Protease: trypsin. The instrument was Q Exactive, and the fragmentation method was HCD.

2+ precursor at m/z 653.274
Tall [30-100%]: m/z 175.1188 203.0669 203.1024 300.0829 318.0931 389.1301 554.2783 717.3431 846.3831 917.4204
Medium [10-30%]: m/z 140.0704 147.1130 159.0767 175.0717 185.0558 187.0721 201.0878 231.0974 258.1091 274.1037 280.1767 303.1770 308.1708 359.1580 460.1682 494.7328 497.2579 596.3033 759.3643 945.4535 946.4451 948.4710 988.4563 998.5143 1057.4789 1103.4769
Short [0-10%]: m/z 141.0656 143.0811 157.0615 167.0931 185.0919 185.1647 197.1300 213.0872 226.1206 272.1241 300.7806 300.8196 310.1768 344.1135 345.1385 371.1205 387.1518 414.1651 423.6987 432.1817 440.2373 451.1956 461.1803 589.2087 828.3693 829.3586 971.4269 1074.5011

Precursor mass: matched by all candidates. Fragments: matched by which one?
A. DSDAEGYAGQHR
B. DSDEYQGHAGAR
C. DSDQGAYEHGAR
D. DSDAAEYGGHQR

Which one? D, DSDAAEYGGHQR. b and y ions with a match: 10 for A, 7 for B, 8 for C and 17 for D.

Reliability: 99%
Peaks accounted for:
y1: 175.1188
y2: 303.1770
y3: 440.2373
y4: 497.2579
y5: 554.2783
y6: 717.3431
y7: 846.3831
y7^2+: 423.6987
y8: 917.4204
y9: 988.4563
y9^2+: 494.7328
y10: 1103.4769
b2: 203.0669
b3: 318.0931
b4: 389.1301
b5: 460.1682
b6: 589.2087
y7-18: 828.3693
y7-17: 829.3586
y9-17: 971.4269
b2-18: 185.0558
b3-18: 300.0829
b4-18: 371.1205
a2: 175.0717
int. AA: 143.0811
int. DA-28: 159.0767
int. DA: 187.0721
int. AE: 201.0878
int. DAA: 258.1091
int. AAE: 272.1241
int. SDA: 274.1037
int. SDAA: 345.1385
int. DAAE: 387.1518